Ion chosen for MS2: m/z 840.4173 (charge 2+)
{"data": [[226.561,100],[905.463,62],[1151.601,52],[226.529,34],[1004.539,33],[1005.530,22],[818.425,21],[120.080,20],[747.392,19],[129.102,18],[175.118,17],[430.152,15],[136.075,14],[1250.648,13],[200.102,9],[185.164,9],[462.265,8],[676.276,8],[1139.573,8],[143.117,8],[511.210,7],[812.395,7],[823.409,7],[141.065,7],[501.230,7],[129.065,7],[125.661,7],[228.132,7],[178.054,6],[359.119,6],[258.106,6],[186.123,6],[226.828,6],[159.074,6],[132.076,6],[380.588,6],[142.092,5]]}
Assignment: AGEGDVFLSGGVETVSR, probability 99%
Modifications: none | Theoretical neutral mass: 1678.8162 Da | Bonds covered: 8 of 16 | Neutral mass: 1678.820 Da | Residues whose order the peaks leave open: A1-G2, G4-D5, L8-G10, G11-E13, T14-S16
Fragment annotation:
m/z 175.118: y1
m/z 462.265: y4
m/z 747.392: y7
m/z 1004.539: y10
m/z 1151.601: y11
m/z 1250.648: y12
m/z 129.065: b2
m/z 258.106: b3
m/z 430.152: b5
m/z 676.276: b7
m/z 511.210: b6-H2O
m/z 359.119: internal GEGD
m/z 120.080: imm. F

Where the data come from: Experimental condition: material: tomb wall material. The peptides result from digestion with trypsin. The mass spectrometer used for acquisition was Orbitrap Exploris 480.